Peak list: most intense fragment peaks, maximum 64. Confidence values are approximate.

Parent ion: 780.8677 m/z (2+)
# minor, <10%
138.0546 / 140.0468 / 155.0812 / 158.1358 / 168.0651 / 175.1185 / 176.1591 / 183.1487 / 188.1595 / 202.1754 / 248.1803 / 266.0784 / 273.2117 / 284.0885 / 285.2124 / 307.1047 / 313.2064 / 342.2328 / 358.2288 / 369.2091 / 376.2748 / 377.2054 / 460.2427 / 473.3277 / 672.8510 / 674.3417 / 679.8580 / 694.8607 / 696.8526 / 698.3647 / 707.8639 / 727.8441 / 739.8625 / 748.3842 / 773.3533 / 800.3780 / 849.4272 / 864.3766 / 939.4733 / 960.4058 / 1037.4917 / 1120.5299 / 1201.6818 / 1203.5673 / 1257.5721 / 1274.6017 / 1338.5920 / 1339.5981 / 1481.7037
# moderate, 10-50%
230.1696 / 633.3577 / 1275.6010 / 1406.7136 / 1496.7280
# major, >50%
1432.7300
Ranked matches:
1. [TMT6plex]-M[Oxidation]M[Oxidation]GMTDC[Carbamidomethyl]PK[TMT6plex] - 85%
2. something else - 15%
Molecular formula: C57[13C]8H111N13[15N]2O20S4 | Calculated monoisotopic mass: 1559.7222 Da | Error: -0.8 ppm | Matched intensity: 20% | Bond coverage: 7 of 8 | Organism: Nematostella vectensis | Observed mass: 1559.721 Da
Matched peaks: 230.1696 (whole tag), 376.2748 (y1), 377.2054 (b1), 460.2427 (b2-CH4SO), 473.3277 (y2), 633.3577 (y3), 748.3842 (y4), 849.4272 (y5), 864.3766 (b6-CH4SO), 1037.4917 (y7), 1120.5299 (y8-CH4SO)

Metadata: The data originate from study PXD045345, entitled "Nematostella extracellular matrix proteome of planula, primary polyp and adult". Source organism: Nematostella vectensis. Enzyme used for proteolysis: trypsin. Instrument | Q Exactive.